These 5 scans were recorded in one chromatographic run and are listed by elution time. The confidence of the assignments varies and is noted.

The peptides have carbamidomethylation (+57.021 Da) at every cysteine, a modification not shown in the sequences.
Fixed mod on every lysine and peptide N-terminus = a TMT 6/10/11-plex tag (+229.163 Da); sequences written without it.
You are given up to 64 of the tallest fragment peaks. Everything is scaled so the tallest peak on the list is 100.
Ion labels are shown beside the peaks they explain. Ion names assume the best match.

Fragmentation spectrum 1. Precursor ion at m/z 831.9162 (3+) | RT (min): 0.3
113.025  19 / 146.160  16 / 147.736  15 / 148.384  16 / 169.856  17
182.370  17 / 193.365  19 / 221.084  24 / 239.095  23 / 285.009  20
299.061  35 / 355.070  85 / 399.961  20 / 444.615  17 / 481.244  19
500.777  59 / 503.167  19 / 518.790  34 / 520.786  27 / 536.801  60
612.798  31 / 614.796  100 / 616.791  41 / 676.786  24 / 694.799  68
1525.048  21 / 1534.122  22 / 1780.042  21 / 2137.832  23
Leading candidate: none found

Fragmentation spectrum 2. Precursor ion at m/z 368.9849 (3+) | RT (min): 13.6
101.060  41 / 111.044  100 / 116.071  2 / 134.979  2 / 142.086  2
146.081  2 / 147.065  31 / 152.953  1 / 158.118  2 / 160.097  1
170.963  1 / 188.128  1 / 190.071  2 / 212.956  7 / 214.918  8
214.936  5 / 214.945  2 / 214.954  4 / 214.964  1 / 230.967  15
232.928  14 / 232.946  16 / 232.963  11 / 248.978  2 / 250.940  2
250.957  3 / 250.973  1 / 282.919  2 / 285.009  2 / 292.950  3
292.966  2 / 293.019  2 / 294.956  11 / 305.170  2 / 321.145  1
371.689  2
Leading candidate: no peptide assigned

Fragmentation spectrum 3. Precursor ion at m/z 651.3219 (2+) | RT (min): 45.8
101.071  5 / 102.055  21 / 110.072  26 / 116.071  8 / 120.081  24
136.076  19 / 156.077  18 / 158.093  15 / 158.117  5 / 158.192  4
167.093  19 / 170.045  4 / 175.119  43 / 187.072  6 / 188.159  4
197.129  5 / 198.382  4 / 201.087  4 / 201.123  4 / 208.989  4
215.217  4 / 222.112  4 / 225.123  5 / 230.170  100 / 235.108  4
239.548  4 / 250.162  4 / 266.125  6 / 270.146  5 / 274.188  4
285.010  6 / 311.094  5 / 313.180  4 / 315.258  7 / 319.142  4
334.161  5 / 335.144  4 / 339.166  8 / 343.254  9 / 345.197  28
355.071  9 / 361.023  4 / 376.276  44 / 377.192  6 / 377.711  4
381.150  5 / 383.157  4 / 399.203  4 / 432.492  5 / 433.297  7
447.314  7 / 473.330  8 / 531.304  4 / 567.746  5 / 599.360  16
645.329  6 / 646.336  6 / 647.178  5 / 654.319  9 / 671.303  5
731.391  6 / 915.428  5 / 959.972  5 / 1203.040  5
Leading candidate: unassigned

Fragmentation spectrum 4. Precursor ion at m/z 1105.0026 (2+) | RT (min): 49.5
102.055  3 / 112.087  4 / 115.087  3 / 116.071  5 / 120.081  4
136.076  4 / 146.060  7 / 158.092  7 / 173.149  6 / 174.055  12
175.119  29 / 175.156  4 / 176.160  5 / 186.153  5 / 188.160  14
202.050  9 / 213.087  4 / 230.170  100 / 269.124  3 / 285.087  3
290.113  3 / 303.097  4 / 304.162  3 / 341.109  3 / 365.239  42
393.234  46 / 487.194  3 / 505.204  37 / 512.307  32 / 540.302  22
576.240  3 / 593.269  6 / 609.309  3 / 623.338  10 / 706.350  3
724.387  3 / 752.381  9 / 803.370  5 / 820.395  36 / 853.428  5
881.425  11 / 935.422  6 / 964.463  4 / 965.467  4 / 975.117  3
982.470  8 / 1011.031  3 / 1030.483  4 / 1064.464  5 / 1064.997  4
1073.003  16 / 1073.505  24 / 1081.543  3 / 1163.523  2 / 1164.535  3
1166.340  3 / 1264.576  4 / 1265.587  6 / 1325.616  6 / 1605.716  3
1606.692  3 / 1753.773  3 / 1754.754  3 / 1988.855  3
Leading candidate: none found

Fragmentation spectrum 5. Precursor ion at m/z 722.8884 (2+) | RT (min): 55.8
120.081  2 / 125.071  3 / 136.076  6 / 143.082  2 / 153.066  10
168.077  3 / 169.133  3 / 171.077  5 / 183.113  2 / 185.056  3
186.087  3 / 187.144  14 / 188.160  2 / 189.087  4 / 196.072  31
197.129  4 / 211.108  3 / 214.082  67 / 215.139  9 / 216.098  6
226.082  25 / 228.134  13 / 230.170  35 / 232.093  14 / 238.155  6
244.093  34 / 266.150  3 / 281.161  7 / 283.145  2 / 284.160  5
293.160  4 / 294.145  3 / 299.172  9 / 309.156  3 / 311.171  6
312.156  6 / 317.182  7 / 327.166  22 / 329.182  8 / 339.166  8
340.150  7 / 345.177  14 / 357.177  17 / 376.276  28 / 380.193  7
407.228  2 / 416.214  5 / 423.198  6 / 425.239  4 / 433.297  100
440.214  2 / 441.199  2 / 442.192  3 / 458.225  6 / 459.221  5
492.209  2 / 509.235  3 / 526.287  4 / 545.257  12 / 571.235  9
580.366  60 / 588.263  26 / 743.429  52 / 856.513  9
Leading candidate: none found

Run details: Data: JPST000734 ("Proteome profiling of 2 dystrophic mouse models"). The sample material stems from Mus musculus. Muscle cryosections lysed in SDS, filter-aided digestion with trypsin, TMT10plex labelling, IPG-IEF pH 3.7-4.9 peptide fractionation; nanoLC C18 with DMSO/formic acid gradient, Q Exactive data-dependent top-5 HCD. Conditions of this sample: strain: C57BL/6 background; material: tibialis anterior muscle; health: mixed: healthy and Duchenne muscular dystrophy models; time: 80 weeks of age; multiplexed genotypes: wild type, mdx, mdx52 (3 mice each); fraction: IEF fraction 14. Protease: trypsin. The fragmentation method was HCD, and the measurements were made on Q Exactive.